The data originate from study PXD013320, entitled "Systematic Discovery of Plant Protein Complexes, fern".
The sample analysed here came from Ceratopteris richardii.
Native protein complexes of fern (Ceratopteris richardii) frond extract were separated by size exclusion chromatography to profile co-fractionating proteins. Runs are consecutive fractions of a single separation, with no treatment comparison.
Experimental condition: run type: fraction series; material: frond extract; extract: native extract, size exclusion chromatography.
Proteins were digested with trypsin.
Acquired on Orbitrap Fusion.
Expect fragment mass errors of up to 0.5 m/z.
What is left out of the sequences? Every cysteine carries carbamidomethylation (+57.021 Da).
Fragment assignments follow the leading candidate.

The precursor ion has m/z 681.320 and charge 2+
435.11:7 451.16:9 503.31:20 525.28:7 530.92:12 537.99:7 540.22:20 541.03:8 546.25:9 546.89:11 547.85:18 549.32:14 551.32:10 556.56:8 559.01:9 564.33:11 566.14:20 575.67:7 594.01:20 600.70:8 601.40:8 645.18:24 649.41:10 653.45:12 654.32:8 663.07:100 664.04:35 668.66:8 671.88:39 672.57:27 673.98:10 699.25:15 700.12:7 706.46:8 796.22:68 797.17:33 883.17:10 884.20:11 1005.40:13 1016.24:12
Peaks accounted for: 699.25 -> y6, 796.22 -> y7 +P, 883.17 -> y8 +S, 566.14 -> b5, 663.07 -> b6 +P, 645.18 -> b6-H2O, 451.16 -> a4, 537.99 -> a5, 671.88 -> parent-H2O²⁺, 664.04 -> b6 iso1, 700.12 -> y6 iso1, 797.17 -> y7 iso1
Possible identities: {"YSIDSPPPENSR": 0.90}
PTMs: none; Formula: C58H88N16O22; Matched intensity: 53%; Source protein: NADP-dependent oxidoreductase domain-containing protein (KP509_39G025400, A0A8T2PZL6); Position in protein: 227-238; Species: Ceratopteris richardii; Measured neutral mass: 1360.625 Da; Order taken from the database: Y1-D4, P7-R12